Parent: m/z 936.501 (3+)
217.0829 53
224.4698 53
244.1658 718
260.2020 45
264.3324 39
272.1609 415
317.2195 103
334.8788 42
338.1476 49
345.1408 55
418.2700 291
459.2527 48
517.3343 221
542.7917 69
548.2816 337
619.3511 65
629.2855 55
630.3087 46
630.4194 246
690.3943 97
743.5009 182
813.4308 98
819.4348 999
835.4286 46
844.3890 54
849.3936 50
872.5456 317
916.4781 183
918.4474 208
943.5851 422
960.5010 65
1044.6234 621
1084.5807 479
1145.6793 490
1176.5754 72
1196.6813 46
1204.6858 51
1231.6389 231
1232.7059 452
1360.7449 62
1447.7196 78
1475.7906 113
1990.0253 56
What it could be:
1) [+57.0215]-TLPIHAEPPAFTDQSTTAEILVTGIK | 0.65
Fragment assignments: internal-TD = 217.0829 | a2 = 244.1658 | b2 = 272.1609 | y3 = 317.2195 | internal-HAE = 338.1476 | internal-TDQ = 345.1408 | y4 = 418.2700 | y5 = 517.3343 | b10(2+) = 542.7917 | internal-PIHAE = 548.2816 | b5 = 619.3511 | y6 = 630.4194 | b6 = 690.3943 | y7 = 743.5009 | b7 = 819.4348 | y8 = 872.5456 | b8 = 916.4781 | y9 = 943.5851 | y10 = 1044.6234 | b10 = 1084.5807 | y11 = 1145.6793 | b11 = 1231.6389 | y12 = 1232.7059 | b13 = 1447.7196 | y14 = 1475.7906

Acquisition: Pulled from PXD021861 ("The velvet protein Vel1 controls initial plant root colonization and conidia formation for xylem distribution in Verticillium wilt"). The origin of the sample is Verticillium dahliae JR2. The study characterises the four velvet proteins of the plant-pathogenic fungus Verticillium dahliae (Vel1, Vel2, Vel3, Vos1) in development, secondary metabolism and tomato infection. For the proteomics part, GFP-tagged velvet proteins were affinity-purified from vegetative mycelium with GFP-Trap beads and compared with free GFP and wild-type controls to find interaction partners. The sample: strain: JR2; material: mycelium; medium: potato dextrose medium; time: 72 h growth; extract: GFP-Trap affinity pull-down. Cleaved with trypsin. Analysis was carried out on Q Exactive HF. Fragment peaks have been charge-reduced to 1+ wherever their charge could be determined.